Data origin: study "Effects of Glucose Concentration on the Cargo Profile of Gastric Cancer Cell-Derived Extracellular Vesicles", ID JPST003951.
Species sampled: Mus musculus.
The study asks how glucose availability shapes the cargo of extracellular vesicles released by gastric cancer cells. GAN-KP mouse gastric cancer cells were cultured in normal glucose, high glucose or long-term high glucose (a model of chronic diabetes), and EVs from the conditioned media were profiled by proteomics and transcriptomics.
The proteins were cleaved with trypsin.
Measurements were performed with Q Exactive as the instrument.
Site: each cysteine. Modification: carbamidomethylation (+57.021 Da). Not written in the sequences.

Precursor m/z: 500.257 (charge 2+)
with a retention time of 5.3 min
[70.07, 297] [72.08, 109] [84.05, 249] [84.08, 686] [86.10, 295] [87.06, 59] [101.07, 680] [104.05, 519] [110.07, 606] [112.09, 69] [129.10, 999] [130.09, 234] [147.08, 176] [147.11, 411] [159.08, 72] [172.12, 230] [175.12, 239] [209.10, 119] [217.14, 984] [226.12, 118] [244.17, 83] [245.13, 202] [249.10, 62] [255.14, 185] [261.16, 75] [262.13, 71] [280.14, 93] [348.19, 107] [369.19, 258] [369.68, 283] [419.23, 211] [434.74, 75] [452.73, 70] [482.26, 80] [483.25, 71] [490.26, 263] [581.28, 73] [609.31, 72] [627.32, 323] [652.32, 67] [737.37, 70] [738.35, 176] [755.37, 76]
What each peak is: 147.11 -> y1 +K, 261.16 -> y2 +N, 348.19 -> y3 +S, 419.23 -> y4 +A, 490.26 -> y5 +A, 627.32 -> y6 +H, 434.74 -> y8²⁺ +LQ, 245.13 -> b2 +ML, 581.28 -> b5 +QHA, 652.32 -> b6 +A, 129.10 -> y1-H2O, 130.09 -> y1-NH3, 609.31 -> y6-H2O, 737.37 -> y7-H2O, 738.35 -> y7-NH3, 369.19 -> y7-H2O²⁺, 369.68 -> y7-NH3²⁺, 217.14 -> a2, 159.08 -> internal AS, 209.10 -> internal HA, 280.14 -> internal HAA, 84.05 -> imm(Q-NH3), 84.08 -> imm(K-NH3), 86.10 -> imm(L/I), 87.06 -> imm(N), 101.07 -> imm(Q), 104.05 -> imm(M), 110.07 -> imm(H)
Putative peptide: MLQHAASNK [0.99]
Modified residues: none | Elemental formula: C41H70N14O13S | Monoisotopic mass: 998.4967 Da | Explained intensity: 81% | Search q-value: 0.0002 | Protein match: Ras GTPase-activating-like protein IQGAP1 (Iqgap1, Q9JKF1) | Protein positions: 1231-1239 | Order taken from the database: none